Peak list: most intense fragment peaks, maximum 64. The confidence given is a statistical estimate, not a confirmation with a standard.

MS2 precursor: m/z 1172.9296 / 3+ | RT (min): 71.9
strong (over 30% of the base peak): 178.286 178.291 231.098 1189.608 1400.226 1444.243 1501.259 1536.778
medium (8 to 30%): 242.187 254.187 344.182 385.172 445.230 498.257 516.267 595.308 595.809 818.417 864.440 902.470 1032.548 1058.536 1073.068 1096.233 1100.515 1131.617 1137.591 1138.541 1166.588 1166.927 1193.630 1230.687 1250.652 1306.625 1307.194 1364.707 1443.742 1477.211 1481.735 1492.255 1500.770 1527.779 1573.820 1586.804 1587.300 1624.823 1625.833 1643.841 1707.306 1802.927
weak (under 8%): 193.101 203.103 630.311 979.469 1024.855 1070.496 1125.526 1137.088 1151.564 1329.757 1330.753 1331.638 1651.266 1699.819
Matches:
- TEITAN(deam)SADINLEDLITQEDVVVTLSHQGYVK - 70%
- TEITANSADINLEDLITQEDVVVTLSHQGYVK selected as M+1 - 5%
Deamidation and a 13C precursor both add about 1 Da.
Precursor neutral mass: 3515.767 Da
Fragment annotation under the best match: a2 (203.10); b2 (231.10); b3 (344.18); b4 (445.23); b5-H2O (498.26); b5 (516.27); y7 (818.42); y9 (1032.55); y29^3 (1058.54); y30^3 (1096.23); y10 (1131.62); y20^2 (1137.09); y20^2 isotope (1137.59); prec-H2O^3 (1166.93); y21^2 (1193.63); y11 (1230.69); y22^2 (1250.65); y23^2 (1307.19); y12 (1329.76); y12 isotope (1330.75); y24^2 (1364.71); y25^2 (1400.23); y26^2 (1443.74); y26^2 isotope (1444.24); y27-H2O^2 (1492.26); y27^2 (1501.26); y28-H2O^2 (1527.78); y28^2 (1536.78); y14 (1573.82); y29^2 (1587.30); y30^2 (1643.84); y16 (1802.93)

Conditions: The sample was obtained from Escherichia coli. Recorded for this sample: fraction: peptide SEC fraction 5. Protease: trypsin. Fragment spectra were generated by HCD and measured on Orbitrap Fusion Lumos.